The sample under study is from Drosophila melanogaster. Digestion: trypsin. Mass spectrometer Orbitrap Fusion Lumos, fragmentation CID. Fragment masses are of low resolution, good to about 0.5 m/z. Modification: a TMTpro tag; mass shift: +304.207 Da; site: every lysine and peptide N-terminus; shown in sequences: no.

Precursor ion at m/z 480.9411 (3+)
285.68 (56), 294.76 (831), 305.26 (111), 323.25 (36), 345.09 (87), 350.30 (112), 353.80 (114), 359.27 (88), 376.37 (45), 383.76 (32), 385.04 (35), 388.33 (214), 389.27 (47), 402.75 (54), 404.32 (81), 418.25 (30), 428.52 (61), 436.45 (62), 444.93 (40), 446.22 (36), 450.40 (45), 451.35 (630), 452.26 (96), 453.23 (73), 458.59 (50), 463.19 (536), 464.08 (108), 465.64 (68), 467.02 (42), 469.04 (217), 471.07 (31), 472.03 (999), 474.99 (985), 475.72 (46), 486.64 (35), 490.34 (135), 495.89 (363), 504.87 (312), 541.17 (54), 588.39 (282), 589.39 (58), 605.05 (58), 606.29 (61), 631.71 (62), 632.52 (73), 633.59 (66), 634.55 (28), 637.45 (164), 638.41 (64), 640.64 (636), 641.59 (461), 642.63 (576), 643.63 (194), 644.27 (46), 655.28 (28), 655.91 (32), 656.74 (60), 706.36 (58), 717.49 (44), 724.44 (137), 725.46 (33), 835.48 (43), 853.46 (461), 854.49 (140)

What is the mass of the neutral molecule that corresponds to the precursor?
The expression (m/z − 1.00728) × 3 evaluates to 1439.801 Da.

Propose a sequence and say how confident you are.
{"ANFSEHK": "almost certain"}

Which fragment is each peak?
mz,ion
294.76,y2^2
353.80,b4-H2O^2
359.27,y3^2
376.37,b1
402.75,y4^2
451.35,y1
452.26,y1 M+1
474.99,p-H2O^3
490.34,b2
495.89,b6^2
588.39,y2
589.39,y2 M+1
637.45,b3
638.41,b3 M+1
706.36,b4-H2O
717.49,y3
724.44,b4
725.46,b4 M+1
835.48,b5-H2O
853.46,b5
854.49,b5 M+1

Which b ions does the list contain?
b1, b2, b3, b4, b5 and b6.

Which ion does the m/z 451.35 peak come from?
That peak, m/z 451.35, is y1: the last residue (K), charge 1+.

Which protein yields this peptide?
Large ribosomal subunit protein eL6 (RpL6, Q9V9W3), residues 101 to 107.